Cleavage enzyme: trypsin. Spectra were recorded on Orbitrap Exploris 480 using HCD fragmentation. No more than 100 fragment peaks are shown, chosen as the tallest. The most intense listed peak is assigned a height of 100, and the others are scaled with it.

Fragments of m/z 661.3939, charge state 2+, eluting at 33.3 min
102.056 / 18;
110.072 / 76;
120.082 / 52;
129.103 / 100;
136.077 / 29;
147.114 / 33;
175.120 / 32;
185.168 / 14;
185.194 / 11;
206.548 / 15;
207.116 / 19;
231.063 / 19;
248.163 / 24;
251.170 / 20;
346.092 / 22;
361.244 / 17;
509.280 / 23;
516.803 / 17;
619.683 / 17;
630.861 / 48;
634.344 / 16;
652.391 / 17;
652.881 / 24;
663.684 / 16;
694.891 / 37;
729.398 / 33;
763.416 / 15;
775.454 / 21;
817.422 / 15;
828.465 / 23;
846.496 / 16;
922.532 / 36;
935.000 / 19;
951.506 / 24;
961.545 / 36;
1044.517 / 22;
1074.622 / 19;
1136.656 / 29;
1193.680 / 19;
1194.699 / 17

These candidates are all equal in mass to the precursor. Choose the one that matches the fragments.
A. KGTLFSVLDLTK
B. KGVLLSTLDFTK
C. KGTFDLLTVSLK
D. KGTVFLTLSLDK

A, namely KGTLFSVLDLTK.

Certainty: 0.99
Matched peaks:
y1: 147.11
y2: 248.16
y3: 361.24
y7: 775.45
y8: 922.53
y10: 1136.66
y11: 1193.68
b6: 634.34
b8: 846.50
b9: 961.55
b10: 1074.62
y1-H2O: 129.10
precursor-H2O 2+: 652.39
precursor-NH3 2+: 652.88
immonium F: 120.08